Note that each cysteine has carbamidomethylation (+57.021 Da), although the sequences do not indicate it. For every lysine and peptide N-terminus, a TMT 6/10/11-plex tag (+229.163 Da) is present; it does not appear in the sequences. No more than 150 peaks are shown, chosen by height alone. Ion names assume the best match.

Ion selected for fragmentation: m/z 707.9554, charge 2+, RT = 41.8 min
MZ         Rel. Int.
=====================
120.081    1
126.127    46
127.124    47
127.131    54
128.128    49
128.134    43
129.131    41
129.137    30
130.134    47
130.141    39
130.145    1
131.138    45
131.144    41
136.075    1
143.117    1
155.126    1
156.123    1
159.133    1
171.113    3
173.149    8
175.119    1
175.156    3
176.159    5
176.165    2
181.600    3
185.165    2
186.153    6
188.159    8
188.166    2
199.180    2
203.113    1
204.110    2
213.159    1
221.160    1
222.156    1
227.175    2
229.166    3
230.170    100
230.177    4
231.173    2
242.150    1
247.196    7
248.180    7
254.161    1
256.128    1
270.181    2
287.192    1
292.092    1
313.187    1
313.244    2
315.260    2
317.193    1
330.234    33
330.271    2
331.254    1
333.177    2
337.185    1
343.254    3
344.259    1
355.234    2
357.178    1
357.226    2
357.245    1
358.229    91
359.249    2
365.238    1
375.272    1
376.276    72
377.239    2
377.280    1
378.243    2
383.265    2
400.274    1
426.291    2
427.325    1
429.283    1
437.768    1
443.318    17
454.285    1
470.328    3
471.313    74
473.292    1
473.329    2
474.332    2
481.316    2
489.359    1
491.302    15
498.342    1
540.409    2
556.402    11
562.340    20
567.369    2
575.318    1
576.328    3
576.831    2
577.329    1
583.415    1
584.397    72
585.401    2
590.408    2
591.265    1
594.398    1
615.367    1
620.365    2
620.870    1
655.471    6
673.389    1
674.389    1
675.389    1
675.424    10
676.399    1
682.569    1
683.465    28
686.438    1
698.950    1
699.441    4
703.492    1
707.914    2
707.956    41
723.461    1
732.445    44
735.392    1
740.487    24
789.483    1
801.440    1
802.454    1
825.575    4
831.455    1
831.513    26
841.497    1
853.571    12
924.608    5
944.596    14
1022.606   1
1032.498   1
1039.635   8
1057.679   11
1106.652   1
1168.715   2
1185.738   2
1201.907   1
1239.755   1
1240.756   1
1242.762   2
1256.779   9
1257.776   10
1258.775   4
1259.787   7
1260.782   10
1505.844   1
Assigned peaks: 126.127: reporter, 127.124: reporter, 127.131: reporter, 128.128: reporter, 128.134: reporter, 129.131: reporter, 129.137: reporter, 130.134: reporter, 130.141: reporter, 130.145: reporter, 131.138: reporter, 131.144: reporter, 143.117: int. GL-CO, 171.113: int. GL, 185.165: int. LV-CO, 199.180: int. LL-CO, 213.159: int. LV, 227.175: int. LL, 230.170: cleaved tag, 231.173: cleaved tag isotope, 242.150: int. GLA, 270.181: int. LVG, 330.234: a1, 357.178: int. GLAD, 358.229: b1, 359.249: y1-NH3, 376.276: y1, 377.280: y1 isotope, 383.265: int. LLVG, 443.318: a2, 454.285: b2-NH3, 471.313: b2, 473.292: y2-H2O, 491.302: y2, 556.402: a3, 562.340: y3, 567.369: b3-NH3, 584.397: b3, 585.401: b3 isotope, 655.471: a4, 675.424: y4, 683.465: b4, 698.950: precursor-H2O++, 699.441: precursor-NH3++, 707.956: precursor++, 723.461: b5-NH3, 732.445: y5, 740.487: b5, 825.575: a6, 831.513: y6, 853.571: b6, 924.608: b7, 944.596: y7, 1022.606: b8-NH3, 1039.635: b8, 1057.679: y8
Possible identities:
1. QLLVGLADK (confidence 99%)
Modifications: only the fixed ones | Elemental formula: C59[13C]8H117N13[15N]2O17 | Theoretical neutral mass: 1413.8961 Da | Mass error: +0.1 ppm | Backbone bonds with an ion: 8 of 8 | Taxon: Rattus norvegicus | Observed mass: 1413.896 Da | Order not shown by the fragments: none

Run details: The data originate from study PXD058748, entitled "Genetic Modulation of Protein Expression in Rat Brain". The sample is from Rattus norvegicus. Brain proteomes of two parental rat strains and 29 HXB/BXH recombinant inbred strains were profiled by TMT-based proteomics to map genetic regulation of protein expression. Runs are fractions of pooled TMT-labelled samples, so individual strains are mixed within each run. Sample conditions: material: whole brain. The digestion used trypsin. Data were collected with HCD fragmentation on Orbitrap Fusion.